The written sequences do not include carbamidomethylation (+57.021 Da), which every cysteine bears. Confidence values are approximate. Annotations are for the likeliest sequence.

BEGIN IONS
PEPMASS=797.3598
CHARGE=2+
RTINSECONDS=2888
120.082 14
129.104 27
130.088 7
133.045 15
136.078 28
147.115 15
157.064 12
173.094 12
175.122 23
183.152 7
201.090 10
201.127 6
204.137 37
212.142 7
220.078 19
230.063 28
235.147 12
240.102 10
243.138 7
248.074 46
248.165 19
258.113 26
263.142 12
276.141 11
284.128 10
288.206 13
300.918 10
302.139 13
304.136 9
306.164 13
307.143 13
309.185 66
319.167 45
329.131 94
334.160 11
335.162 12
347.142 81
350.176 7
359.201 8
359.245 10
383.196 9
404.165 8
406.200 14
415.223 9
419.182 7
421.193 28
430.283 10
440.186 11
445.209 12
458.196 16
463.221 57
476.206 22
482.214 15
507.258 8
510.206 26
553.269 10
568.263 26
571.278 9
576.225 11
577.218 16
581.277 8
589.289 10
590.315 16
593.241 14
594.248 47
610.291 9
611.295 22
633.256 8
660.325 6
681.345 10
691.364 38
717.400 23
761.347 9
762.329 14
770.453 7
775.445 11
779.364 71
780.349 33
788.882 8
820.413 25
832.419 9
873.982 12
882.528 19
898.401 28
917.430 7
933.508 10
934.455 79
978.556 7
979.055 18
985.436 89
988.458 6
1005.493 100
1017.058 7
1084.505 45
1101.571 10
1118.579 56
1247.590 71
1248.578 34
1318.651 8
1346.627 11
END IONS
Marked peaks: imm F at 120.082, y1-H2O at 129.104, y1-NH3 at 130.088, a1 at 133.045, imm Y at 136.078, y1 at 147.115, a2 at 220.078, b2-H2O at 230.063, b2 at 248.074, y2 at 307.143, b3-H2O at 329.131, b3 at 347.142, SVY internal at 350.176, y3-NH3 at 404.165, y3 at 421.193, a4 at 482.214, b4 at 510.206, y4 at 568.263, y5 at 681.345, y7 at 898.401, y8 at 985.436, y9 at 1084.505, y10 at 1247.590, y11 at 1346.627
First choice: CSVYVSGCLFNCK (confidence 99%)
Modified residues: only the fixed ones | Backbone bonds with an ion: 10 of 12 | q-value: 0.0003 | From protein: Anaerobic ribonucleoside-triphosphate reductase-activating protein (nrdG, A0A1D2LJR9) | Location: 35-47 | Measured neutral mass: 1592.705 Da
Looks chimeric with: SSTAELANETCAAIR (2+, m/z 797.39): y1 at 175.122, y2 at 288.206, y3 at 359.245, y4 at 430.283, b5 at 476.206, b6 at 589.289, y5 at 590.315, b7 at 660.325, y6 at 691.364, y7 at 820.413, y8 at 934.455, y9 at 1005.493, y10 at 1118.579, y12 at 1318.651

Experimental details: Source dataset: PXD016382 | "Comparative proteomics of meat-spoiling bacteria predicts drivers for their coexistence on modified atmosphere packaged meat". The sample: material: bacterial cells; medium: meat simulation medium; time: exponential growth phase. The peptides come from proteins digested with trypsin. Note that the data were acquired on Q Exactive HF-X with HCD fragmentation.